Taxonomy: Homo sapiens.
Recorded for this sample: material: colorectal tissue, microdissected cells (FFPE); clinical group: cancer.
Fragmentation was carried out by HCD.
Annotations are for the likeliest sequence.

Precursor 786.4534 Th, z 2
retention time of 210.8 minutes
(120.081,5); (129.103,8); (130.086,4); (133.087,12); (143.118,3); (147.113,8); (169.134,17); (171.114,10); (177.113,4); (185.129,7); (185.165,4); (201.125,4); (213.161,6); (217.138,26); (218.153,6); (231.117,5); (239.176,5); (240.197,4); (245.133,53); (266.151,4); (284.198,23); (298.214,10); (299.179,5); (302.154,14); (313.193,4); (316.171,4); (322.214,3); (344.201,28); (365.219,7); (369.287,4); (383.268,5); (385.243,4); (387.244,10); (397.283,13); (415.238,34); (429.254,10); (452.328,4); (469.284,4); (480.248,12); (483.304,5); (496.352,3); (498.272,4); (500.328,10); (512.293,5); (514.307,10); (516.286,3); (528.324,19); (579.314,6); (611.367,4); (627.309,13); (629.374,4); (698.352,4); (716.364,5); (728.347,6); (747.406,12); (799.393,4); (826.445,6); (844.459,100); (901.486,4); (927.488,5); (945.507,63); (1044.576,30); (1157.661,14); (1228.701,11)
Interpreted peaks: y1 +K (147.113); y2 +A (218.153); y4 +FD (480.248); y5 +V (579.314); y7 +PA (747.406); y8 +P (844.459); y9 +T (945.507); y10 +V (1044.576); y11 +L (1157.661); y12 +A (1228.701); b2 +LM (245.133); b3 +V (344.201); b4 +A (415.238); b5 +L (528.324); y1-H2O (129.103); y1-NH3 (130.086); y2-NH3 (201.125); y8-H2O (826.445); y9-H2O (927.488); a2 (217.138); a4 (387.244); a5 (500.328); int. VA-CO (143.118); int. VA (171.114); int. AL (185.129); int. LV-CO (185.165); int. LV (213.161); int. MV (231.117); int. PPA (266.151); int. VAL (284.198); int. MVA (302.154); int. PPAV (365.219); int. VALV (383.268); int. ALVT (385.243); imm. F (120.081)
Peptide matches: {"LMVALVTPPAVFDAK": 0.98}
Modified residues: none; Molecular formula: C74H122N16O19S; Precursor mass error: +8.2 ppm; Intensity explained: 76%; Bond coverage: 11 of 14; Neutral mass: 1570.892 Da